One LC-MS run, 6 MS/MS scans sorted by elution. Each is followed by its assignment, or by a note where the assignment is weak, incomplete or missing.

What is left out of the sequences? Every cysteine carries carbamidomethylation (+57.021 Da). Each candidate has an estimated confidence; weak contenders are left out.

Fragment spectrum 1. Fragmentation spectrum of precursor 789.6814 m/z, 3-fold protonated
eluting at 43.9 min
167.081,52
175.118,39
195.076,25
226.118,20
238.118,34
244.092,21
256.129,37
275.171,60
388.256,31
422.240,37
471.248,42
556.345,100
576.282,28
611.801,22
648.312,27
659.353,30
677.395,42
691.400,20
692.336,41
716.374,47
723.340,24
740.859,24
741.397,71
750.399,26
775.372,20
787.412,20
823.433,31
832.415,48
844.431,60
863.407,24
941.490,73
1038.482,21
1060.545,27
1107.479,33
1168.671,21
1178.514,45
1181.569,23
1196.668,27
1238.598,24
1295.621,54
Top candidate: SSSSGAEPSALGGGGGS[Phospho]PGACPALGAK - probable
Modifications: phosphorylation on S17
Theoretical neutral mass: 2366.0210 Da
Explained intensity: 50%
Bond coverage: 7 of 26
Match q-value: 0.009
Species: Mus musculus
Peak assignments: 226.12 is int. PGA; 238.12 is int. PSA-H2O; 244.09 is b(3)-H2O; 256.13 is int. PSA; 275.17 is y(3); 388.26 is y(4); 471.25 is y(10)++; 556.35 is y(6); 648.31 is y(16)-H3PO4++; 716.37 is y(7); 787.41 is y(8); 832.42 is y(20)-H3PO4++; 844.43 is y(9); 941.49 is y(10); 1181.57 is y(14)-H3PO4; 1238.60 is y(15)-H3PO4; 1295.62 is y(16)-H3PO4

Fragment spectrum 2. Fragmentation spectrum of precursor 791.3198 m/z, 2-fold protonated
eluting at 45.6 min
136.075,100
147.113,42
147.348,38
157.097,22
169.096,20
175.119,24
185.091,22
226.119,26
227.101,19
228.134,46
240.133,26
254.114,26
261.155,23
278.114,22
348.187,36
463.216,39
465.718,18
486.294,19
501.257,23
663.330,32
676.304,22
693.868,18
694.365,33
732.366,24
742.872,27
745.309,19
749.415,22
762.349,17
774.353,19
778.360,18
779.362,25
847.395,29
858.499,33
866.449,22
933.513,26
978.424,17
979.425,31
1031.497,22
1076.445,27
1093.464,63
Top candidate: GGLYNS[Phospho]MDSLDSNK isolated at M+1 - probable
Modifications: phosphorylation on S6
Theoretical neutral mass: 1579.6226 Da
Explained intensity: 36%
Bond coverage: 7 of 13
Species: Mus musculus
Peak assignments: 136.08 is imm. Y; 147.11 is y(1); 228.13 is b(3); 261.16 is y(2); 348.19 is y(3); 463.22 is y(4); 663.33 is y(6); 778.36 is y(7); 779.36 is y(7) M+1; 978.42 is y(9)-H3PO4; 979.43 is y(9)-H3PO4 M+1

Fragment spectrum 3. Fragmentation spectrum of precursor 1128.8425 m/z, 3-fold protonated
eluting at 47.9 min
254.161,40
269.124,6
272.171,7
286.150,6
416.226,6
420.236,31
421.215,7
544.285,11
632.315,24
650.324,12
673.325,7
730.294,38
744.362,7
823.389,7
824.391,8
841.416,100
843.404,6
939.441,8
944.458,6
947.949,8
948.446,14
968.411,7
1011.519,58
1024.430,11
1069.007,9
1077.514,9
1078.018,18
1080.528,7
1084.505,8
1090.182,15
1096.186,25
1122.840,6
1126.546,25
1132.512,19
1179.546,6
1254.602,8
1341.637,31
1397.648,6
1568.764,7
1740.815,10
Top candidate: ERPGS[Phospho]TGEGDLVSLRENDMKPPDNTDSASTK isolated at M+1 - outside chance; alternatively ERPGST[Phospho]GEGDLVSLRENDMKPPDNTDSASTK isolated at M+1 - outside chance; alternatively ERPGSTGEGDLVS[Phospho]LRENDMKPPDNTDSASTK isolated at M+1 - outside chance
Peak assignments (first sequence): 269.12 is b(2)-NH3; 286.15 is b(2); 823.39 is y(8); 824.39 is y(8) M+1; 939.44 is b(17)++; 947.95 is b(18)-H3PO4++; 948.45 is b(18)-H3PO4++ M+1; 968.41 is b(10)-H3PO4; 1077.51 is b(20)-H3PO4++; 1078.02 is b(20)-H3PO4++ M+1; 1122.84 is parent-NH3+++; 1132.51 is y(11)

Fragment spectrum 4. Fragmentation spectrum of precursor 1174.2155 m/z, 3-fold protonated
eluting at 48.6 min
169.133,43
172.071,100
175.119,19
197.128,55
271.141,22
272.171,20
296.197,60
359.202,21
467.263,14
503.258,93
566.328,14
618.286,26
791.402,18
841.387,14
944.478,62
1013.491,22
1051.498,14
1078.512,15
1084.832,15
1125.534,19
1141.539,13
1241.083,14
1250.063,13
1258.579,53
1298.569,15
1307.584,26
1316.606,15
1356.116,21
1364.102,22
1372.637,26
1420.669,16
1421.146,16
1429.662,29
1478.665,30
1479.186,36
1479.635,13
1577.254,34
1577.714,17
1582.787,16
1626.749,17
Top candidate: GNVPVVLNNPYSENEQSPASGKQS[Phospho]PTKN[Deamidated]GSPSR - probable
Modifications: phosphorylation on S24 and deamidation on N28
Theoretical neutral mass: 3519.6267 Da
Explained intensity: 69%
Bond coverage: 13 of 32
Species: Mus musculus
Peak assignments: 169.13 is int. VP-CO; 172.07 is b(2); 175.12 is y(1); 197.13 is int. VP; 271.14 is b(3); 296.20 is int. VPV; 359.20 is y(3); 467.26 is b(5); 503.26 is y(5); 566.33 is b(6); 618.29 is y(6); 791.40 is y(16)-H3PO4++; 944.48 is y(9); 1013.49 is y(10)-H3PO4; 1141.54 is b(22)++; 1250.06 is y(23)-H2O++; 1258.58 is y(24)-H3PO4++; 1298.57 is y(24)-H2O++; 1307.58 is y(24)++; 1372.64 is y(26)-H3PO4++; 1577.25 is y(29)++; 1626.75 is b(15)

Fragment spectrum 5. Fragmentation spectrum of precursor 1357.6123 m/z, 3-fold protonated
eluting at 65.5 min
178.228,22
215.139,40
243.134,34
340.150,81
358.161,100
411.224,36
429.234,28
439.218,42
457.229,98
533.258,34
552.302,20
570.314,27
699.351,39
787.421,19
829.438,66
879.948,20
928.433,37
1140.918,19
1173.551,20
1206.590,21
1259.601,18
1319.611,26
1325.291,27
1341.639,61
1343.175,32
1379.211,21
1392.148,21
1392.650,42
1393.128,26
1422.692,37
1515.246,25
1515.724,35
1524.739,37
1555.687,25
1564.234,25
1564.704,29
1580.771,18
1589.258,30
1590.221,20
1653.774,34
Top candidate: EIDVLEFGESAPAASKENSAAPS[Phospho]PGRPQSAS[Phospho]PAKEEQK isolated at M+1 - outside chance; alternatively EIDVLEFGESAPAASKENSAAPSPGRPQS[Phospho]AS[Phospho]PAKEEQK isolated at M+1 - outside chance; alternatively EIDVLEFGESAPAASKENSAAPS[Phospho]PGRPQS[Phospho]ASPAKEEQK isolated at M+1 - outside chance
Peak assignments (first sequence): 215.14 is a(2); 243.13 is b(2); 340.15 is b(3)-H2O; 358.16 is b(3); 429.23 is a(4); 439.22 is b(4)-H2O; 457.23 is b(4); 533.26 is y(4); 552.30 is b(5)-H2O; 570.31 is b(5); 699.35 is b(6); 829.44 is y(7); 928.43 is y(17)-H3PO4++

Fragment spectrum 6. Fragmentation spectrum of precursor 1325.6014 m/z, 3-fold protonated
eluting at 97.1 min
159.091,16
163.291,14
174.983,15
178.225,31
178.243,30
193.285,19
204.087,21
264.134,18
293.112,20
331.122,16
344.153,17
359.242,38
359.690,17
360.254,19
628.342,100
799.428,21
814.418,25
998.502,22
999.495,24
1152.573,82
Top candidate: TLYEEAEEASDISQQVANLAIS[Phospho]PTT[Phospho]PGPSWPGDALR isolated at M+1 - outside chance; alternatively TLYEEAEEAS[Phospho]DISQQVANLAIS[Phospho]PTTPGPSWPGDALR isolated at M+1 - outside chance; alternatively TLYEEAEEASDIS[Phospho]QQVANLAIS[Phospho]PTTPGPSWPGDALR isolated at M+1 - outside chance
Peak assignments (first sequence): 159.09 is imm. W; 293.11 is int. YE; 344.15 is int. SQQ; 359.24 is y(3); 628.34 is y(6); 814.42 is y(7); 998.50 is y(9); 1152.57 is y(11)

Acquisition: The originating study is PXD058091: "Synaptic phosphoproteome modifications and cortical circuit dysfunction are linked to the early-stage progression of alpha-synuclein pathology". Organism(s): Mus musculus. Recorded for this sample: strain: C57; material: sensorimotor cortex homogenate; treatment: alpha-synuclein preformed fibrils; time: 3 months post-injection; extract: phosphopeptide enrichment (PolyMAC). The sample was digested using trypsin. The peptide ions were fragmented by HCD; the mass spectrometer was Orbitrap Fusion Lumos.